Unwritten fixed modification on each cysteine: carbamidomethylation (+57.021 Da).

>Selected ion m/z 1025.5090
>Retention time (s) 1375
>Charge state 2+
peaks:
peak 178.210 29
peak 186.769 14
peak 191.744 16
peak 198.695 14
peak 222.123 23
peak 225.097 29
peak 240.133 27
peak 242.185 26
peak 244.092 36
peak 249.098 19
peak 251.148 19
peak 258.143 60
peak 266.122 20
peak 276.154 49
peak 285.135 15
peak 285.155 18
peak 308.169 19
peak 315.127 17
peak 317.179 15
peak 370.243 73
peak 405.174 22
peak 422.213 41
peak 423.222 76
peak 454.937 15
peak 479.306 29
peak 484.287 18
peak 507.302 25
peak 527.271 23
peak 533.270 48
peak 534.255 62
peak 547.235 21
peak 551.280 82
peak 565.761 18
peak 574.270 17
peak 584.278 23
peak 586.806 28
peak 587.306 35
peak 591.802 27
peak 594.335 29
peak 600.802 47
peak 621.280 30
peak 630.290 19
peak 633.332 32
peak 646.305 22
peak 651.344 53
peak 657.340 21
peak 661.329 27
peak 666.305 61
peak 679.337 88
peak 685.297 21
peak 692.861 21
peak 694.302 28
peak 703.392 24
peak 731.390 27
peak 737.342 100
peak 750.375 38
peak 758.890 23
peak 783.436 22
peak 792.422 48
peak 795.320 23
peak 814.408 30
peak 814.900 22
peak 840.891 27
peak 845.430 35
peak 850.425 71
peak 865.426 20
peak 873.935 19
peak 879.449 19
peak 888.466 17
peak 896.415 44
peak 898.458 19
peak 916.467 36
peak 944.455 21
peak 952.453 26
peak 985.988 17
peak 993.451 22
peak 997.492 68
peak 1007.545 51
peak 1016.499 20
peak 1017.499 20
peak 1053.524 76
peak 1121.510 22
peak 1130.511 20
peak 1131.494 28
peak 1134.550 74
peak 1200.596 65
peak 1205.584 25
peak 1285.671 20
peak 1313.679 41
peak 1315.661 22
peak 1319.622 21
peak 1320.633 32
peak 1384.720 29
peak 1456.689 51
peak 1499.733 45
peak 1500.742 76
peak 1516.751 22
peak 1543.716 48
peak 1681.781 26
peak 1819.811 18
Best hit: IKQHSHNAHFLADQFEK
Confidence: high
PTMs: none
Formula: C92H136N28O26
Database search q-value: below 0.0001
Precursor neutral mass: 2049.003 Da
Residues whose order the peaks leave open: I1-K2
Assigned peaks:
276.154 y(2)
423.222 y(3)
551.280 y(4)
666.305 y(5)
737.342 y(6)
850.425 y(7)
997.492 y(8)
1134.550 y(9)
1205.584 y(10)
1319.622 y(11)
1456.689 y(12)
1543.716 y(13)
840.891 y(14)²⁺
242.185 b(2)
370.243 b(3)
507.302 b(4)
594.335 b(5)
731.390 b(6)
845.430 b(7)
916.467 b(8)
1053.524 b(9)
527.271 b(9)²⁺
1200.596 b(10)
600.802 b(10)²⁺
1313.679 b(11)
657.340 b(11)²⁺
1384.720 b(12)
692.861 b(12)²⁺
1499.733 b(13)
750.375 b(13)²⁺
814.408 b(14)²⁺
952.453 b(16)²⁺
258.143 y(2)-H2O
533.270 y(4)-H2O
534.255 y(4)-NH3
896.415 y(15)-NH3²⁺
898.458 b(8)-H2O
591.802 b(10)-H2O²⁺
479.306 a(4)
703.392 a(6)
1016.499 p-H2O²⁺
225.097 internal HS
244.092 internal DQ
266.122 internal QH
285.135 internal HF
315.127 internal ADQ
405.174 internal QFE
1320.633 y(11) isotope
1500.742 b(13) isotope

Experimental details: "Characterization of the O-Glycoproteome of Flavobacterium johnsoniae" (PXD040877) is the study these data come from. The sample material stems from Flavobacterium johnsoniae UW101. Sample details: strain: UW101; material: soluble fraction; extract: SDS-PAGE gel bands, trypsin digest. Protease used: trypsin. Instrument = Orbitrap Fusion Lumos.